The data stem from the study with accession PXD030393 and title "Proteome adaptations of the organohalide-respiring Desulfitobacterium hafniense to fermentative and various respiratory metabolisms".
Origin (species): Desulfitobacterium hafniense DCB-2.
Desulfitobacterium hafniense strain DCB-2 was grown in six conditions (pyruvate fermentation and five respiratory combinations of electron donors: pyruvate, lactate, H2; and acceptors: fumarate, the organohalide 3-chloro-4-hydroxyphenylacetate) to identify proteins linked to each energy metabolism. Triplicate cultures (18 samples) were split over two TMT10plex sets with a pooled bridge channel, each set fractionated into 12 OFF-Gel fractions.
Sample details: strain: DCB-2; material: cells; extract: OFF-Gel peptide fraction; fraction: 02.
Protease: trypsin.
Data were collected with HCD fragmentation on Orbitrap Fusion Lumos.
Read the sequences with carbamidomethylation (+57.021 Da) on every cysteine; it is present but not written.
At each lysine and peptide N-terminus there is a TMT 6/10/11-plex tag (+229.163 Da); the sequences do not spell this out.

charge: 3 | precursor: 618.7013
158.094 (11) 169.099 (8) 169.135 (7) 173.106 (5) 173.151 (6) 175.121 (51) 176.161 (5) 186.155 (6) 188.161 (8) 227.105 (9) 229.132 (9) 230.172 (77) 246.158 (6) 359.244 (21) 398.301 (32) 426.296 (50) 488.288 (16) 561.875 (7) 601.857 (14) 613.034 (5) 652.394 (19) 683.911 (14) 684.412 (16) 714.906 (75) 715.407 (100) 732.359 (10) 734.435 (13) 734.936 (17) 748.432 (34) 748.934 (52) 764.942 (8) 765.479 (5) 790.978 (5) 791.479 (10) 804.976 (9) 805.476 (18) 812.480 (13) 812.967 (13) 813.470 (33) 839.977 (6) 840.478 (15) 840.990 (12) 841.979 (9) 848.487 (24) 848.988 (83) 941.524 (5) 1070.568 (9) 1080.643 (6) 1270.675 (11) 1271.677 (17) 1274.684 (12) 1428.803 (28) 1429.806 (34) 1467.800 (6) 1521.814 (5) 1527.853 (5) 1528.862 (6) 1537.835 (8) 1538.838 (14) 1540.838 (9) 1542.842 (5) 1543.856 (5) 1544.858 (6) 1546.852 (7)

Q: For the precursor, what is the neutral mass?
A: Taking the proton mass 1.00728 off the m/z and then multiplying by 3 gives 1853.082 Da.

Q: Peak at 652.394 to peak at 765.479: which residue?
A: The two peaks differ by 113.085; this matches leucine or isoleucine (L/I), residue mass 113.084.

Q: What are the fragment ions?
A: 175.121 -> y1, 246.158 -> y2, 359.244 -> y3, 488.288 -> y4, 732.359 -> y6, 601.857 -> y8^2, 1428.803 -> y10, 714.906 -> y10^2, 426.296 -> b2, 652.394 -> b4, 765.479 -> b5, 561.875 -> b6^2, 683.911 -> b8^2, 748.432 -> b9^2, 804.976 -> b10^2, 158.094 -> y1-NH3, 229.132 -> y2-NH3, 398.301 -> a2, 812.480 -> internal PEIKD, 941.524 -> internal PEIKDE, 230.172 -> intact tag, 684.412 -> b8^2 M+1, 715.407 -> y10^2 M+1, 748.934 -> b9^2 M+1, 1429.806 -> y10 M+1

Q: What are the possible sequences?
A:
#1 PVPEIKDEELAR	high, 99%

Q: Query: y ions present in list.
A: y1, y2, y3, y4, y6, y8 and y10.

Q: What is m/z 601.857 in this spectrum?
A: Assignment for m/z 601.857: y8^2, i.e. the last 8 residues (IKDEELAR), charge 2+.

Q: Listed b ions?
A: b2, b4, b5, b6, b8, b9 and b10.